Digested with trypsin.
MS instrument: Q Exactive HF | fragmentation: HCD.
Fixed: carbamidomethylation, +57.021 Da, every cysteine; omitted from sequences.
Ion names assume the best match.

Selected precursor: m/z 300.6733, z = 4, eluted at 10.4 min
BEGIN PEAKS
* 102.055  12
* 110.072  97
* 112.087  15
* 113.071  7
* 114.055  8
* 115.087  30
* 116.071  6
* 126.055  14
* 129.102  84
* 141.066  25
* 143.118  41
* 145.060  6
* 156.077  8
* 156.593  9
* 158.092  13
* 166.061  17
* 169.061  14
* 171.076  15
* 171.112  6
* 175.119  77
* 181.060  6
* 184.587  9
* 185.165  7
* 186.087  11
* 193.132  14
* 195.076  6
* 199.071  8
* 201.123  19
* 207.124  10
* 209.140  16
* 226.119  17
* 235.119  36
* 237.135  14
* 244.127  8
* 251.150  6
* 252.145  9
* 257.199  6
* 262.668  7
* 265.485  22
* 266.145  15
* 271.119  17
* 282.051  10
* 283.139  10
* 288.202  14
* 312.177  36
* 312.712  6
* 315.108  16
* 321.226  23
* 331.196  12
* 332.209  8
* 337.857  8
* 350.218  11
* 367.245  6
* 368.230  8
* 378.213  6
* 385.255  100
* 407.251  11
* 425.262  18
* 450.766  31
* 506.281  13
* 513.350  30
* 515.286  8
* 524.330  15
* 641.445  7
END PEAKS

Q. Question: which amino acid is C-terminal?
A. R, arginine.

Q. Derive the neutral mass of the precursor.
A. 1198.664 Da, where the mass equals 4 times (m/z − 1.00728).

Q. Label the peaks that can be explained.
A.
imm(E)	102.055
imm(R-NH3)	112.087
a2	143.118
y1-NH3	158.092
b2	171.112
y1	175.119
y3²⁺	193.132
y2	288.202
y5-NH3²⁺	312.712
y5²⁺	321.226
y3-H2O	367.245
y3-NH3	368.230
y3	385.255
y7²⁺	407.251
y8²⁺	450.766
y9-H2O²⁺	506.281
y4	513.350
y9²⁺	515.286
y5	641.445

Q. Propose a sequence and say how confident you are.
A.
  AVESGDKKPLR: 99%

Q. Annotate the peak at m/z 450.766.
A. The peak at m/z 450.766 belongs to y8²⁺, i.e. the last 8 residues (SGDKKPLR), charge 2+.